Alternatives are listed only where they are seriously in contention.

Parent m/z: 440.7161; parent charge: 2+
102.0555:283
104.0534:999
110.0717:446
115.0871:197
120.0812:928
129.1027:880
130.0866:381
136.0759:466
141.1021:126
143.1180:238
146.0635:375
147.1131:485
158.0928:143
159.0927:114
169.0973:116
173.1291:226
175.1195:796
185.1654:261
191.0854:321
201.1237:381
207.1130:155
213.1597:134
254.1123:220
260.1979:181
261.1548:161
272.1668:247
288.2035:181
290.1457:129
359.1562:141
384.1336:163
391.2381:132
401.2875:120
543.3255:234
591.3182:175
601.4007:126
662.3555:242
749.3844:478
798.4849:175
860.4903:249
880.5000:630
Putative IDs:
#1 MSAAEMLK (0.99)
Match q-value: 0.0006 | From protein: NHS-like protein 1 (NHSL1, Q5SYE7) | Location: 1440-1447 | Protein's organism: Homo sapiens | Neutral mass: 879.418 Da | Stretches of unproven order: A4-E5
Matched peaks:
  147.1131 y1
  260.1979 y2
  391.2381 y3
  591.3182 y5
  662.3555 y6
  749.3844 y7
  129.1027 y1-H2O
  130.0866 y1-NH3
  191.0854 a2
  359.1562 internal-SAAE
  102.0555 Imm-E
  104.0534 Imm-M

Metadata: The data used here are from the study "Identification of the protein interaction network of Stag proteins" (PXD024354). Sample: Homo sapiens. Recorded for this sample: strain: HCT116 RAD21-mAID-mClover OsTIR1; material: chromatin-bound protein immunoprecipitate. Proteins were subjected to digestion with trypsin. Instrument for these spectra: Q Exactive. These are deconvoluted peaks, so an ion of higher charge, the precursor included, can appear at its 1+ m/z.